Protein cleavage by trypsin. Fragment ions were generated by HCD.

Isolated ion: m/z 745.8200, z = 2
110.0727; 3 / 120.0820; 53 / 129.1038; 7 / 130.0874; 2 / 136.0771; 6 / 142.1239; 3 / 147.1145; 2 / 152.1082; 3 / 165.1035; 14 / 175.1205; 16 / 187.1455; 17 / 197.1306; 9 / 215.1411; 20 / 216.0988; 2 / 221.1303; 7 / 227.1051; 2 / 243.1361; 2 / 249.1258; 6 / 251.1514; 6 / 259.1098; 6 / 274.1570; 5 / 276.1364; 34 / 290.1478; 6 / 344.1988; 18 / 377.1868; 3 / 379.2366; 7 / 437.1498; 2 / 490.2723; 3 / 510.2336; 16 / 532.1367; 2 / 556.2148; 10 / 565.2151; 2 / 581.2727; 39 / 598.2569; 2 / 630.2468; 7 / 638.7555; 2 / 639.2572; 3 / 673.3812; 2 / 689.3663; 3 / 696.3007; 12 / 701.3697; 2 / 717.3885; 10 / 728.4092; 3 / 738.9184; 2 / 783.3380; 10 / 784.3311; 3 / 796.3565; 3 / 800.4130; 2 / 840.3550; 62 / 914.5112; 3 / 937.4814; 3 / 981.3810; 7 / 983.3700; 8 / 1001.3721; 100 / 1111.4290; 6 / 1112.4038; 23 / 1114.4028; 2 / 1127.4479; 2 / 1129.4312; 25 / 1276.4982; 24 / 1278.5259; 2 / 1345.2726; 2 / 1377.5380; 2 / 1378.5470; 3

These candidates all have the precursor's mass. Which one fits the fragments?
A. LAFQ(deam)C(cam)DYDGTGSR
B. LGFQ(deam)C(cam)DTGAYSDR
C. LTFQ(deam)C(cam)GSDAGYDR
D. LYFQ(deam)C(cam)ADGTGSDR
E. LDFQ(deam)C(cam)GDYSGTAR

C fits best. How many b and y ions does each candidate match? 2 for A, 3 for B, 13 for C, 4 for D and 2 for E.

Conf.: almost certain, 99%
Fragment assignments: 120.0820 imm. F, 136.0771 imm. Y, 175.1205 y1, 187.1455 a2, 197.1306 b2-18, 215.1411 b2, 221.1303 int. TF-28, 249.1258 int. TF, 290.1478 y2, 344.1988 b3-18, 437.1498 int. FQ(deam)C(cam), 510.2336 y4, 556.2148 y10-18(2+), 565.2151 y10(2+), 581.2727 y5, 630.2468 y11-17(2+), 638.7555 y11(2+), 639.2572 y11(2+) iso1, 696.3007 y6, 783.3380 y7, 840.3550 y8, 983.3700 y9-17, 1111.4290 y10-18, 1112.4038 y10-17, 1129.4312 y10, 1276.4982 y11, 1377.5380 y12, 1378.5470 y12 iso1